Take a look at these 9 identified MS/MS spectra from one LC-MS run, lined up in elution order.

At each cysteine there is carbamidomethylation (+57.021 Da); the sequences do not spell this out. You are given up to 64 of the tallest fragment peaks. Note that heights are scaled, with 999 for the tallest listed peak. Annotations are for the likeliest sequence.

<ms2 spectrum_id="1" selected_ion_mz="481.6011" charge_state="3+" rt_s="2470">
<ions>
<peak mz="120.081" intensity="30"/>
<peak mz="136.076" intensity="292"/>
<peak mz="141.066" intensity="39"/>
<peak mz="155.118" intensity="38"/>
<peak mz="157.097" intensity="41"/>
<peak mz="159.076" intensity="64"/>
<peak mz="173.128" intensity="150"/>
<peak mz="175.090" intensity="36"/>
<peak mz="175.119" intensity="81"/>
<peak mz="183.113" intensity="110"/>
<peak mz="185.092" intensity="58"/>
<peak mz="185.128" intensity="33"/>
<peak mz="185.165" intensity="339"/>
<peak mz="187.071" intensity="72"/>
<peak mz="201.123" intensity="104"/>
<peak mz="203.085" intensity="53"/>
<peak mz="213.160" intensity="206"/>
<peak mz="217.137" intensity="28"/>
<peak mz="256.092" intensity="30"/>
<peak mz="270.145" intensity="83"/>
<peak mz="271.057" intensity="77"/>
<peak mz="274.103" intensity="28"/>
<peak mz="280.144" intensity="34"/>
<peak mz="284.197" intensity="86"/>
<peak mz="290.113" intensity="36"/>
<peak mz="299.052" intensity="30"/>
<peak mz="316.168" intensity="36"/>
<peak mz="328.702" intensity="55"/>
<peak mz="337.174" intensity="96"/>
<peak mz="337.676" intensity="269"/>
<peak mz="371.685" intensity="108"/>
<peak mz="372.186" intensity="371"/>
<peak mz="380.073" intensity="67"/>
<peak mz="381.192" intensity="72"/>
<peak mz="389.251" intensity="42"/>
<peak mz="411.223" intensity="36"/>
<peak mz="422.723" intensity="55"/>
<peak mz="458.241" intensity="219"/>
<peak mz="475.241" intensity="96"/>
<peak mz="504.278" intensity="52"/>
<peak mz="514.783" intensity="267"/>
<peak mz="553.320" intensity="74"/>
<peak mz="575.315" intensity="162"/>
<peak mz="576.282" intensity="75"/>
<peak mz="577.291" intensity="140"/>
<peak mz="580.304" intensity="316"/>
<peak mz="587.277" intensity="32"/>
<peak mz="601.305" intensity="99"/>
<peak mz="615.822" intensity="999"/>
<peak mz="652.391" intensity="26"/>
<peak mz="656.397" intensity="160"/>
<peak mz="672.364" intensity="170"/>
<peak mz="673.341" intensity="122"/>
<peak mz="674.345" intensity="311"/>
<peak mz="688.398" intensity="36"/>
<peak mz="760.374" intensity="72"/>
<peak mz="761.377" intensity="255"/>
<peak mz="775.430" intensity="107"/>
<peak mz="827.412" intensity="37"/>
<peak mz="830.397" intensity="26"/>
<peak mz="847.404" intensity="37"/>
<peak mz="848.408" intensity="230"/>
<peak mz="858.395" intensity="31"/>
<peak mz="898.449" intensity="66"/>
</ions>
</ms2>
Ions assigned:
615.822	y12++
185.165	a2
580.304	y11++
514.783	y10++
458.241	y9++
213.160	b2
672.364	y13++
601.305	y6
284.197	b3
175.119	y1
898.449	y9-NH3
422.723	y8++
827.412	y8-NH3
316.168	int. LAM
Call: VLAMIASRPGQSGR
Probability: 99%
Close rivals: none
Another precursor seems to contribute: LSSPTGGWR, charge 2, m/z 480.75; its peaks: b2 201.123, y4 475.241, y6 673.341, y7 760.374, y8 847.404

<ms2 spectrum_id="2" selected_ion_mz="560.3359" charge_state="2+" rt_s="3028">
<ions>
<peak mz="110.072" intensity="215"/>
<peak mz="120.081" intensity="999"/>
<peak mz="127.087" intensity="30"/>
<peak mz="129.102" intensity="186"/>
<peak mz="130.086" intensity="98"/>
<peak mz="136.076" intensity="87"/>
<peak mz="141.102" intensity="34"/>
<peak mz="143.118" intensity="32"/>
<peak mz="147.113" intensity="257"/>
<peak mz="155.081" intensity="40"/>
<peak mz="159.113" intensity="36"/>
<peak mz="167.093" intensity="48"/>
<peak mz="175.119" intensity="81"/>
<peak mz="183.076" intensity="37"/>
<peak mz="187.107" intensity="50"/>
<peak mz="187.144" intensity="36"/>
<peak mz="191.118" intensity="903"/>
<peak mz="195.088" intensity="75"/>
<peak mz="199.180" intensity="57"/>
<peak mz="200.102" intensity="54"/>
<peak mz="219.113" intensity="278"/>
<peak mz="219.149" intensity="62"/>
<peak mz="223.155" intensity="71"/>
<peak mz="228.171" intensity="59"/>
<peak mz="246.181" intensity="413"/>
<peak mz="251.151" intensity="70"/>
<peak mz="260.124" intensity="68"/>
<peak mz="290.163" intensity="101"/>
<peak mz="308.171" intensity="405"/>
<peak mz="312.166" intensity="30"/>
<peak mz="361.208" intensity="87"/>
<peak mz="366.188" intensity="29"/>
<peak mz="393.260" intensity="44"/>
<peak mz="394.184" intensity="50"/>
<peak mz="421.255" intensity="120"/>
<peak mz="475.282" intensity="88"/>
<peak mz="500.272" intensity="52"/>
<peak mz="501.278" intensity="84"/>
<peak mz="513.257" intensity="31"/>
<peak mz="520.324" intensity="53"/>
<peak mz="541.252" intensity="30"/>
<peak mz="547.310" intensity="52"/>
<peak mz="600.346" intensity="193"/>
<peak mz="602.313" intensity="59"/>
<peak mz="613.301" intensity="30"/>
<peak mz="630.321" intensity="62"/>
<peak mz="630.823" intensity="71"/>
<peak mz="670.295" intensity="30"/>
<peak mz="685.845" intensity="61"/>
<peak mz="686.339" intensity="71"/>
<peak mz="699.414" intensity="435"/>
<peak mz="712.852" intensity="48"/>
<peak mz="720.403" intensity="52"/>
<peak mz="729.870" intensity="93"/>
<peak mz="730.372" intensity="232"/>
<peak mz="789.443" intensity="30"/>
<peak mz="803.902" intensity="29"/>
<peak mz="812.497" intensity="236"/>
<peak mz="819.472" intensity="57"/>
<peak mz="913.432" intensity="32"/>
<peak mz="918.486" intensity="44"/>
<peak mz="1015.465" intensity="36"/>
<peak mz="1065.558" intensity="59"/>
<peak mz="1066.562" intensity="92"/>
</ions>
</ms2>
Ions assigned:
699.414	y7
308.171	b3
812.497	y8
110.072	H immonium
600.346	y6
421.255	b4
290.163	b3-H2O
475.282	y9++
501.278	y5
175.119	y1
520.324	b5
393.260	a4
143.118	a2
312.166	y3-NH3
Call: GLHIVVATPGR
Probability: 99%
Close rivals: none

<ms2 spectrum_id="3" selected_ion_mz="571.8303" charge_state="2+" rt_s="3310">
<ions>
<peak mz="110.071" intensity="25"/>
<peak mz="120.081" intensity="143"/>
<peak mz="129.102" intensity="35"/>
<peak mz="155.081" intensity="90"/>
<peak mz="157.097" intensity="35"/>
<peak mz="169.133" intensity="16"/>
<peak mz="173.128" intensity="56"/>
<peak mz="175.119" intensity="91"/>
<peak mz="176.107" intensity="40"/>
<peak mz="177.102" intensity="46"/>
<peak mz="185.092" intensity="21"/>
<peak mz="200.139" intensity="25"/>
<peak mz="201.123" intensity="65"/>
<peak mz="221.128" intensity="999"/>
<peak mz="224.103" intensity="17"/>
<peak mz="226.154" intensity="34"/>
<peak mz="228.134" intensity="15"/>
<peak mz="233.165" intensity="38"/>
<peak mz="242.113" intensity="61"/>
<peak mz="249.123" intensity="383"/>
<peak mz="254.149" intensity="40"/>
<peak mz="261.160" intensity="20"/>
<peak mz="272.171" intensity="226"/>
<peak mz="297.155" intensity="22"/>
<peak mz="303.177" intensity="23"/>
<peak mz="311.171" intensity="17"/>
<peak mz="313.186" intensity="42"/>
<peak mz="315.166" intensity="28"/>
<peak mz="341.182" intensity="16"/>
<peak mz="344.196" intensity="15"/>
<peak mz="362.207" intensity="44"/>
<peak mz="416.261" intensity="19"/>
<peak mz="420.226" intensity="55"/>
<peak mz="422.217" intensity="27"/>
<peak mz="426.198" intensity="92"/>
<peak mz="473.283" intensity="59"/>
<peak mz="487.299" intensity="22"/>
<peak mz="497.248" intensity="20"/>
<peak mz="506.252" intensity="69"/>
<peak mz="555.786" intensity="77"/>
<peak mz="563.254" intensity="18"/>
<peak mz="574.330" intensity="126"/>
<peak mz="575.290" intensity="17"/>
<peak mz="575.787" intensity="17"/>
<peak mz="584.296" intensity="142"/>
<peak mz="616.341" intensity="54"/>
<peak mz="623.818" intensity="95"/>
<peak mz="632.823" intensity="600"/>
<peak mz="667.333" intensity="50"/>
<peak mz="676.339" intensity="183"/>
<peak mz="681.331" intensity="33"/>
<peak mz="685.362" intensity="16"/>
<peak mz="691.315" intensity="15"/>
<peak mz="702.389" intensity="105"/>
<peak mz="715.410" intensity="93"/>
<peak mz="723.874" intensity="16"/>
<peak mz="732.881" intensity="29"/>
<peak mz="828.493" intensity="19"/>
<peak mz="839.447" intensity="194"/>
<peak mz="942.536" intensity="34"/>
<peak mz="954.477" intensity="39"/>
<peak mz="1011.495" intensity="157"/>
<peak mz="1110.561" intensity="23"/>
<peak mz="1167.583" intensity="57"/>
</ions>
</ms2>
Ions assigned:
715.410	y7
175.119	y1
201.123	b2
173.128	a2
616.341	y6
942.536	y9
315.166	b3
297.155	b3-H2O
487.299	y5
416.261	y4
828.493	y8
Call: VTNIVEAAAVR
Probability: 90%
Close rivals: none
Another precursor seems to contribute: TFLSPGVGDHQTGLQR, charge 3, m/z 571.63; its peaks: b2 249.123, y2 303.177, b3 362.207, y4 473.283, y5 574.330, y6 702.389, y7 839.447, y8 954.477, y9 1011.495, y10 1110.561, y11 1167.583

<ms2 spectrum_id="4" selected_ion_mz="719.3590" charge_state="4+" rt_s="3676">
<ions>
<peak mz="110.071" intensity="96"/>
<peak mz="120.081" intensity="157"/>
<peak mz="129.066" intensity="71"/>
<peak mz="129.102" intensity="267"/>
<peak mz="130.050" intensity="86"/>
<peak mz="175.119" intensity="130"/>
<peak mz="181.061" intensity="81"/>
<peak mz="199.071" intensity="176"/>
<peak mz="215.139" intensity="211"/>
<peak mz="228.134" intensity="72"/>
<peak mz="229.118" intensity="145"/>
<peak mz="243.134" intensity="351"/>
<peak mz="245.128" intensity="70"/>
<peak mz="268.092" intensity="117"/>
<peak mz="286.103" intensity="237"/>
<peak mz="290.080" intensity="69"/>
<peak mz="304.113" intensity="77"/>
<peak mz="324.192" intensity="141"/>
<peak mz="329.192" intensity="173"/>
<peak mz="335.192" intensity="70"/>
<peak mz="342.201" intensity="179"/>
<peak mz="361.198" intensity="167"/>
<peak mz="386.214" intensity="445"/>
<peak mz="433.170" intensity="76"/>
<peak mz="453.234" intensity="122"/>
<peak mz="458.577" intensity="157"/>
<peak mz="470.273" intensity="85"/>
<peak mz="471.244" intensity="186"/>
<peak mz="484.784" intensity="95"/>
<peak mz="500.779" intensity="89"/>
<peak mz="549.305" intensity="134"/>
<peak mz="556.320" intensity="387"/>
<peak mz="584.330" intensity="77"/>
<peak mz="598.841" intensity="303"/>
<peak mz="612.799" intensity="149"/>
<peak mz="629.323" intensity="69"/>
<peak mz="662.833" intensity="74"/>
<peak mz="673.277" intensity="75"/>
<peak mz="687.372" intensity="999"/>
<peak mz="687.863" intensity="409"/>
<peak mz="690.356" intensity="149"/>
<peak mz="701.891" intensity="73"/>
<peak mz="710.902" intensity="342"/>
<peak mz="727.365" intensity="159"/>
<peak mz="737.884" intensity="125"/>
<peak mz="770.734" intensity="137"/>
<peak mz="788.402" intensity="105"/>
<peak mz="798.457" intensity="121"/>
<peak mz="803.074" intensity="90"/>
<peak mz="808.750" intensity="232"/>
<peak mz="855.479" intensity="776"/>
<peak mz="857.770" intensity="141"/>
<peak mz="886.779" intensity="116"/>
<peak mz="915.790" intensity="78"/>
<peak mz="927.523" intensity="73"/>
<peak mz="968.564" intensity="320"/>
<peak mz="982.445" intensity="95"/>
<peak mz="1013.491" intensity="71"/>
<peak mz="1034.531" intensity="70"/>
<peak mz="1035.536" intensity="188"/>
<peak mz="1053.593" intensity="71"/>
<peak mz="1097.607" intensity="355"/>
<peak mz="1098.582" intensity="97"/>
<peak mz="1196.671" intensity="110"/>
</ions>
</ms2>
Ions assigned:
687.372	y7
286.103	b3-H2O
808.750	y21+++
199.071	b2-H2O
120.081	F immonium
458.577	y13+++
690.356	y18+++
857.770	y22+++
770.734	y20+++
175.119	y1
737.884	y14++
886.779	y23+++
788.402	y15++
110.071	H immonium
500.779	y10++
130.050	b1
915.790	y24+++
304.113	b3
433.170	b4-H2O
Call: [+42.0106]-SSSFNLQHNK[+114.0429]TTPFEGQKPGTSGLR
Probability: 98%
Close rivals: none

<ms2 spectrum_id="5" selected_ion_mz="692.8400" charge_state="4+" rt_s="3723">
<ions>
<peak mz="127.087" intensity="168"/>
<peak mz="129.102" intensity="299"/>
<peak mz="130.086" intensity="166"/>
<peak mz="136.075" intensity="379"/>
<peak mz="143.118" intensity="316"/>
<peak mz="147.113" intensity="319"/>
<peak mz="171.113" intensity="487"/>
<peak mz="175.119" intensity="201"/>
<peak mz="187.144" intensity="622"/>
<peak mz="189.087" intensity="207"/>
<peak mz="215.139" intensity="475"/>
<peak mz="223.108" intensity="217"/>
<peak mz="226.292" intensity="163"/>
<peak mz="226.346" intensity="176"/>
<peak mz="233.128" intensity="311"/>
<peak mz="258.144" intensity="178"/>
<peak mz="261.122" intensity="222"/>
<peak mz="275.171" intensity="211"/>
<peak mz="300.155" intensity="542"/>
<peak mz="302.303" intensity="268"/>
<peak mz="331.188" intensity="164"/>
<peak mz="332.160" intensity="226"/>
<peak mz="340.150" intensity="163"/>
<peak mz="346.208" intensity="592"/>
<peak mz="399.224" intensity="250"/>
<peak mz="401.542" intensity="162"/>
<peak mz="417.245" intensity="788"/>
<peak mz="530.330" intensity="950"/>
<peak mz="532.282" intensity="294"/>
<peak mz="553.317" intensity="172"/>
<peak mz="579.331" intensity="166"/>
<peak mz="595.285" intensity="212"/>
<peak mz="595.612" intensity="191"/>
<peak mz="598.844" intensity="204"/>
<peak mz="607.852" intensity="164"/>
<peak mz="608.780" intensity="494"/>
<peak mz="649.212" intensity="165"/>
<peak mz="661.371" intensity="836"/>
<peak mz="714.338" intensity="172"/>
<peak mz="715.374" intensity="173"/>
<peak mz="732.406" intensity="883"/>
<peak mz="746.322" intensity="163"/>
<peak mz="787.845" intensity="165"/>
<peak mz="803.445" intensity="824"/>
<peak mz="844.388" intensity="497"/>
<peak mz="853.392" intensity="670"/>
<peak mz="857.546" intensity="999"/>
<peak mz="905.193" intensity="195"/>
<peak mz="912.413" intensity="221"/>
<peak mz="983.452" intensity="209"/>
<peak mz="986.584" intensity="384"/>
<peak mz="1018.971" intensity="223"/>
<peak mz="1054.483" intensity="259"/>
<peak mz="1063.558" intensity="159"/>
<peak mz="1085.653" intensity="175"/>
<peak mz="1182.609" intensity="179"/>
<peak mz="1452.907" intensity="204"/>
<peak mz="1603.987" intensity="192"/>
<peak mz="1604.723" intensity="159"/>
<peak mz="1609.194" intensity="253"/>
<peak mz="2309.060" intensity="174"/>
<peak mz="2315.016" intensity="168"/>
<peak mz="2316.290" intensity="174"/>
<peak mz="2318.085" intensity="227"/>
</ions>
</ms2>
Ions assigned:
530.330	y5
732.406	y7
661.371	y6
803.445	y8
417.245	y4
853.392	b15++
187.144	a2
346.208	y3
844.388	b15-H2O++
215.139	b2
136.075	Y immonium
147.113	y1
233.128	int. PY-CO
129.102	y1-H2O
532.282	y10++
1054.483	b19++
332.160	int. PYA
1018.971	b18++
261.122	int. PY
275.171	y2
983.452	b17++
258.144	y2-NH3
715.374	y7-NH3
130.086	y1-NH3
331.188	y6++
1063.558	y10
Call: ITGGM[+15.9949]QVK[+114.0429]ADRDESSPYAAMLAAQK
Probability: 90%
Close rivals: none

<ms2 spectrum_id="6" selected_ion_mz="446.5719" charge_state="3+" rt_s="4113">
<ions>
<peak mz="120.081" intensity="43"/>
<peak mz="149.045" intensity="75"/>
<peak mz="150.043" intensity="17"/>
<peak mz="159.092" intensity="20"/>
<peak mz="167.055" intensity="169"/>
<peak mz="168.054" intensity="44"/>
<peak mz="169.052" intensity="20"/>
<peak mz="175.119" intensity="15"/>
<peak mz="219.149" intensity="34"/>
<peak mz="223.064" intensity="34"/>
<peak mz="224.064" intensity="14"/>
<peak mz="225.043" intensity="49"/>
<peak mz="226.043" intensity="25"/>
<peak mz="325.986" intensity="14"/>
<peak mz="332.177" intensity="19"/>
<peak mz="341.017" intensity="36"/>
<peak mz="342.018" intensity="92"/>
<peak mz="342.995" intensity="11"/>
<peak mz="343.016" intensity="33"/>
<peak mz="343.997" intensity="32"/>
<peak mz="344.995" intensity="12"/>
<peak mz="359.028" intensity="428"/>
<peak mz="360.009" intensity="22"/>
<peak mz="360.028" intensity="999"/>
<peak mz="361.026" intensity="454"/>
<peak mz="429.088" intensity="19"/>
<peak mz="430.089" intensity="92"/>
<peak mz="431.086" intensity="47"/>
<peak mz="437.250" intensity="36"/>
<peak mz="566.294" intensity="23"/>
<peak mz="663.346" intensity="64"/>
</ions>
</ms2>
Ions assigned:
663.346	y5
120.081	F immonium
437.250	y3
219.149	a2
566.294	y4
159.092	W immonium
332.177	y5++
175.119	y1
Call: FVK[+114.0429]WPEYVR
Probability: 90%
Close rivals: none

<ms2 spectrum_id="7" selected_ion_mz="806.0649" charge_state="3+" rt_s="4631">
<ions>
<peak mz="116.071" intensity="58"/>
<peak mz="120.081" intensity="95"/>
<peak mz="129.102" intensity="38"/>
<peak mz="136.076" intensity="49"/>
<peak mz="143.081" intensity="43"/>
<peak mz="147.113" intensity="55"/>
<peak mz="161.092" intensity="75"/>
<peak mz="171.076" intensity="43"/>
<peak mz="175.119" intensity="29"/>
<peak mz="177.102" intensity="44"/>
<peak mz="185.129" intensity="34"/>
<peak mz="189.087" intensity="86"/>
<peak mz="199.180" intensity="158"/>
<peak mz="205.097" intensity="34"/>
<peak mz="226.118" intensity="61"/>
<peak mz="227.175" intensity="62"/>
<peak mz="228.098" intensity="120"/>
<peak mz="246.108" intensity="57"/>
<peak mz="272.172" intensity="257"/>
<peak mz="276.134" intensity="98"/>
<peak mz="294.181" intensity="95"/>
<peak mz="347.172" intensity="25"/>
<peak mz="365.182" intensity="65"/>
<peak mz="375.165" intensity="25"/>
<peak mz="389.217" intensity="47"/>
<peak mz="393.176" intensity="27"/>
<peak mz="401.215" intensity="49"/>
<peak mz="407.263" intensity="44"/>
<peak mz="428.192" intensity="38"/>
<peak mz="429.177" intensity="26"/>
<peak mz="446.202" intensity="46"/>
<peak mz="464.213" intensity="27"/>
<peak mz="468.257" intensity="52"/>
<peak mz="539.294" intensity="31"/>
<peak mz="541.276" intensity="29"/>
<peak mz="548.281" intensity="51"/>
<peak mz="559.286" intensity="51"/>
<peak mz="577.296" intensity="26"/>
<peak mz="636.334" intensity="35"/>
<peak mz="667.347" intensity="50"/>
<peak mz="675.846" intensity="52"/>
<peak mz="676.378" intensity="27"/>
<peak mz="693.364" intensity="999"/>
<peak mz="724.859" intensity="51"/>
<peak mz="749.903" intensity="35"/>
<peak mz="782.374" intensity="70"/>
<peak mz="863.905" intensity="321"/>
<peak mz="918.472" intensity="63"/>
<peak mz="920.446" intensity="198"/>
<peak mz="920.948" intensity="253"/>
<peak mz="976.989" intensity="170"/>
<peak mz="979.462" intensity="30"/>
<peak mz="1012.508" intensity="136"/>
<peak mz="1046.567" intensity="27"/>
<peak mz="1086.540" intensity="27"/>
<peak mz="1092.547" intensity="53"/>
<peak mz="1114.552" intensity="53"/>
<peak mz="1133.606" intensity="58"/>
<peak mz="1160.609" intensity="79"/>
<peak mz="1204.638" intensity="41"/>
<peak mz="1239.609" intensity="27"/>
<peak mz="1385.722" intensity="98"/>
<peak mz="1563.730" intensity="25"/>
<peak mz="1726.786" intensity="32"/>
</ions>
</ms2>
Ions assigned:
863.905	y13++
272.172	y2
920.948	y14++ M+1
920.446	y14++
976.989	y15++
199.180	int. LI-CO
1012.508	y16++
228.098	b3-H2O
276.134	int. GFA
120.081	F immonium
189.087	b2
161.092	a2
782.374	y12++
365.182	a4
227.175	int. LI
1133.606	y8
246.108	b3
1114.552	y18++
724.859	y11++
559.286	b6-H2O
548.281	y4
667.347	y10++
136.076	Y immonium
401.215	y3
389.217	int. GFAL
446.202	b5-H2O
177.102	int. GF-CO
171.076	b2-H2O
1204.638	y9
185.129	int. AL
205.097	int. GF
175.119	y1
1046.567	y7
676.378	y5
464.213	b5
393.176	b4
577.296	b6
375.165	b4-H2O
1563.730	y12
Call: STGFALIYDDEASQK[+114.0429]KFEPR
Probability: 95%
Close rivals: none

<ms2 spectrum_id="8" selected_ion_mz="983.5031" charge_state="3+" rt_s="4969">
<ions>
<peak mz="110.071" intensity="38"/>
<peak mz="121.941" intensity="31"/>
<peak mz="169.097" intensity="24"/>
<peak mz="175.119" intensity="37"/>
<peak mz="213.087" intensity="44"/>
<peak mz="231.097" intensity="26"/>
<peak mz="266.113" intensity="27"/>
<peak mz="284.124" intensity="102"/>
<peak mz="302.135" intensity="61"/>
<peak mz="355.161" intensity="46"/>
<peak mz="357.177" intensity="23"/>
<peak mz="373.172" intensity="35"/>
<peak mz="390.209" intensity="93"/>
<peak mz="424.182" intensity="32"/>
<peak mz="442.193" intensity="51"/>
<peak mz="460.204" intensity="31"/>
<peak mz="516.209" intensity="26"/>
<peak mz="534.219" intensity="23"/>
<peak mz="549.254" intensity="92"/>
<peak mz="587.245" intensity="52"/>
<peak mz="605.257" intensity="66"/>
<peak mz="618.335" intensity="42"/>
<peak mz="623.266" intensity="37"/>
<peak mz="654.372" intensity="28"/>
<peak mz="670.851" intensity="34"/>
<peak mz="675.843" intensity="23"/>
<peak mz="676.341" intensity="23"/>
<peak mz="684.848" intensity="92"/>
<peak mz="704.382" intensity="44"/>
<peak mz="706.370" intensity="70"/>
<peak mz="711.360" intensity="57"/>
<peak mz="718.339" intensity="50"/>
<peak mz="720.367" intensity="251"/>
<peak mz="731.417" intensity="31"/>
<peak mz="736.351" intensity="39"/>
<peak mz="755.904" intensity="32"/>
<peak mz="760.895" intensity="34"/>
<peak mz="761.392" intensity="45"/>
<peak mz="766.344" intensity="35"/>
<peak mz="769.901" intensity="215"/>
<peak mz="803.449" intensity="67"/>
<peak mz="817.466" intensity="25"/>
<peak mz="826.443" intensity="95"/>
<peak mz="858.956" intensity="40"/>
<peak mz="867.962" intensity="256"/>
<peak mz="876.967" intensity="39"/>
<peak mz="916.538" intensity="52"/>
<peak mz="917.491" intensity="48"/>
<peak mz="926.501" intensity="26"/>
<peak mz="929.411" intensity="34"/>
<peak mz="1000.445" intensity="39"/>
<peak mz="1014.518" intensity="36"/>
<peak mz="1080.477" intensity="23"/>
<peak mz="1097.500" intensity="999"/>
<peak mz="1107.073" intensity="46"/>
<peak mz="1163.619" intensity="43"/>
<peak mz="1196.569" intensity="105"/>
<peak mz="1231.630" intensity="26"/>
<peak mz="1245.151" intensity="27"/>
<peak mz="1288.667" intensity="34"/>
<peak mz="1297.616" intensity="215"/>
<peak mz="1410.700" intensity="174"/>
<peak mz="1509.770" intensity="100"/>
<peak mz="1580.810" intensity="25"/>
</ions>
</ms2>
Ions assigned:
1097.500	y9
867.962	b17-H2O++
720.367	b14++
1297.616	y11
769.901	b15++
1410.700	y12
1196.569	y10
284.124	b3-H2O
1509.770	y13
826.443	b16++
390.209	y3
549.254	y9++
684.848	b13++
605.257	b6-H2O
302.135	b3
711.360	b14-H2O++
442.193	b5-H2O
718.339	b7-H2O
917.491	b18-H2O++
355.161	b4-H2O
1107.073	y20++
761.392	b15-NH3++
213.087	b2-H2O
1163.619	y21++
618.335	int. PVNHAV
1000.445	y8
736.351	b7
876.967	b17++
110.071	H immonium
175.119	y1
623.266	b6
1014.518	y18++
373.172	b4
766.344	y6
760.895	b15-H2O++
929.411	y7
1288.667	y23++
460.204	b5
1245.151	y22++
926.501	b18++
231.097	b2
1231.630	b12
1580.810	y14
169.097	int. PA
1080.477	y9-NH3
676.341	b13-NH3++
675.843	b13-H2O++
Call: ETAASYLGKPVNHAVITVPAYFNDSQR
Probability: 99%
Close rivals: none

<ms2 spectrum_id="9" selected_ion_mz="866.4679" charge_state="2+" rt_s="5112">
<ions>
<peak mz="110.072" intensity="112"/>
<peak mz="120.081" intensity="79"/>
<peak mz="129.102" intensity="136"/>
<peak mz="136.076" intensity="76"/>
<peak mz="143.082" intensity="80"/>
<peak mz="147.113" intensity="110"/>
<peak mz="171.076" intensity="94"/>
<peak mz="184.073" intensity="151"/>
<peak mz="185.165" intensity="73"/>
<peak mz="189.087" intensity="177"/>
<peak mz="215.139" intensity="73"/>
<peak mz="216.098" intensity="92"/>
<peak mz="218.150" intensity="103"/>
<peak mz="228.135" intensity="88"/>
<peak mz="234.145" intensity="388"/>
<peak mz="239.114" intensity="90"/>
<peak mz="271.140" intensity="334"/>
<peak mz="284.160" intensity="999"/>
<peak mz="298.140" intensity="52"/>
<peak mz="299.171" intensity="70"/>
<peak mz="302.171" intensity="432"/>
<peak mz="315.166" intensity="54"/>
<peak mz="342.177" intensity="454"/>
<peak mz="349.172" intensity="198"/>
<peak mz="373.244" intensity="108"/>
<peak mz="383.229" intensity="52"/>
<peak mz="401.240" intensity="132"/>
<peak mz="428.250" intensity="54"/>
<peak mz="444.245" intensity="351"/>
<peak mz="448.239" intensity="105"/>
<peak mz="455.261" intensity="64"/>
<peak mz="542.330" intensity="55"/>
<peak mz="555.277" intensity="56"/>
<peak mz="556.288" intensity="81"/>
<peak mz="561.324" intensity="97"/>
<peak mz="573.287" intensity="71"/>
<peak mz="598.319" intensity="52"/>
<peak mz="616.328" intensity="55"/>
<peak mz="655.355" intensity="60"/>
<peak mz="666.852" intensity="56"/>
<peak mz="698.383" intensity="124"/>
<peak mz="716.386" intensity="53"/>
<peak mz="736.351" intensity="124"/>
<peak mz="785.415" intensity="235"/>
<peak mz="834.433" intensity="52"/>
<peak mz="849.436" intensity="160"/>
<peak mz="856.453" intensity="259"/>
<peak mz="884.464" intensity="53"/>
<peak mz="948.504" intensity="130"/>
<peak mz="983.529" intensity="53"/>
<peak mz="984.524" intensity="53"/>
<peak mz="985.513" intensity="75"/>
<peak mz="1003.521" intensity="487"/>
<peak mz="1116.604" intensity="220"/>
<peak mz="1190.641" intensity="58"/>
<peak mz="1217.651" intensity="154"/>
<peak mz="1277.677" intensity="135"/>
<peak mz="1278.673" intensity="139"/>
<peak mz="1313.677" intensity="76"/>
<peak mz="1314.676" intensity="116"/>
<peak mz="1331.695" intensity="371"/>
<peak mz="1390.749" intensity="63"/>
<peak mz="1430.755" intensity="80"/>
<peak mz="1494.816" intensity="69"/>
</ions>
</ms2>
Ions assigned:
284.160	b3-H2O
1003.521	y9
302.171	b3
234.145	y2
1331.695	y12
856.453	y8
785.415	y7
1116.604	y10
349.172	y3
189.087	b2
1217.651	y11
129.102	y1-H2O
401.240	b4
698.383	y6
1314.676	y12-NH3
110.072	H immonium
147.113	y1
373.244	a4
448.239	y4
561.324	y5
171.076	b2-H2O
216.098	int. NT
1430.755	y13
120.081	F immonium
1313.677	y12-H2O
985.513	y9-H2O
215.139	int. TL
616.328	b6
428.250	int. TLVN
315.166	int. VNT
598.319	b6-H2O
383.229	b4-H2O
Call: STLVNTLFASHLVDSK
Probability: 99%
Close rivals: none

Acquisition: Taxon: Phaffia rhodozyma. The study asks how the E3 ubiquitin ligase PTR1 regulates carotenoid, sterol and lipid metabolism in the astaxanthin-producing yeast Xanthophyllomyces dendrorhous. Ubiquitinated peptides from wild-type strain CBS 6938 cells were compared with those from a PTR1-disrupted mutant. Recorded for this sample: strain: CBS 6938; genotype: wild type; material: cells; time: 12 h culture; extract: K-ε-GG ubiquitin remnant peptide enrichment. Peptides were produced with trypsin as the protease. Fragmentation by HCD; spectra measured on Q Exactive HF-X.